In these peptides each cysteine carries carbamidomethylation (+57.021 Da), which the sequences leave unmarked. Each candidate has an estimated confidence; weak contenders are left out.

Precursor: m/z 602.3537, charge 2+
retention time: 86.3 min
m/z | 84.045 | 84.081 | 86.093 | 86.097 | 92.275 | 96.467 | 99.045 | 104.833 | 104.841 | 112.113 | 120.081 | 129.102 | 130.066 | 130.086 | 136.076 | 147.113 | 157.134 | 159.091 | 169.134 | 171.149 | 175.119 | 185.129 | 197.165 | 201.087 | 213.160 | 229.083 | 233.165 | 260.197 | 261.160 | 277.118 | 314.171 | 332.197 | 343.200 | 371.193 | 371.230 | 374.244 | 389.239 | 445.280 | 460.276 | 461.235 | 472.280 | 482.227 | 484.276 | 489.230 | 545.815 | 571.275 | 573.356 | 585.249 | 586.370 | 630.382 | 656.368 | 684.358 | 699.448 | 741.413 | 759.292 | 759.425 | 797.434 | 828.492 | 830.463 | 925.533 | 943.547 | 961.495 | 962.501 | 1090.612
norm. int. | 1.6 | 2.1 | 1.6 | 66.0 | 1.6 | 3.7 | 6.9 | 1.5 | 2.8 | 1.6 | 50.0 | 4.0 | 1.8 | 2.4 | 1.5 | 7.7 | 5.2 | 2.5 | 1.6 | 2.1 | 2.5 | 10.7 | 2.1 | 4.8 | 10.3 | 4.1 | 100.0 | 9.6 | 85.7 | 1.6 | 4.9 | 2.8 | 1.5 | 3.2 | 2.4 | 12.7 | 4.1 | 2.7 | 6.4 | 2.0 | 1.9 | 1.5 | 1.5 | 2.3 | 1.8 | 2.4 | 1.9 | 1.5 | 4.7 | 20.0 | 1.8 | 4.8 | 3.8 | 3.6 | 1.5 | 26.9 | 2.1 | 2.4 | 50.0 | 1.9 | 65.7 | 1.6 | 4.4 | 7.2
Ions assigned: {"a2": 233.165, "b2": 261.160, "immonium L/I": 86.097, "y9": 943.547, "y8": 830.463, "immonium F": 120.081, "y7": 759.425, "y6": 630.382, "b3": 374.244, "internal LA": 185.129, "y2": 260.197, "y1": 147.113, "y10": 1090.612, "y4": 460.276, "internal LA-28": 157.134, "internal LAE": 314.171, "internal AE": 201.087, "y3": 389.239, "y1-18": 129.102, "y7-18": 741.413, "internal LAEG": 371.193, "internal FLA": 332.197, "b4": 445.280, "y3-18": 371.230, "y1-17": 130.086, "immonium K-17": 84.081, "y9-18": 925.533, "y9^2": 472.280, "y5": 573.356, "y10^2": 545.815, "immonium E-18": 84.045}
Candidates: {"LFLAEGLAELK": "99%"}
Elemental formula: C57H94N12O16
Monoisotopic mass: 1202.6911 Da
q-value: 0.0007
Source protein: Eukaryotic translation initiation factor 3 subunit H (WBGene00092356, A0A2A6CCD3)
Residues: 2810-2820
Species: Pristionchus pacificus

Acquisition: Organisms in this study: Caenorhabditis briggsae and Pristionchus pacificus. Experimental condition: material: whole animals (gravid adults); genotype: wild type; treatment: IgG control (rabbit IgG); time: adult; extract: immunoprecipitation. The peptides come from proteins digested with trypsin. Spectra were acquired by HCD fragmentation; the instrument was Q Exactive Plus.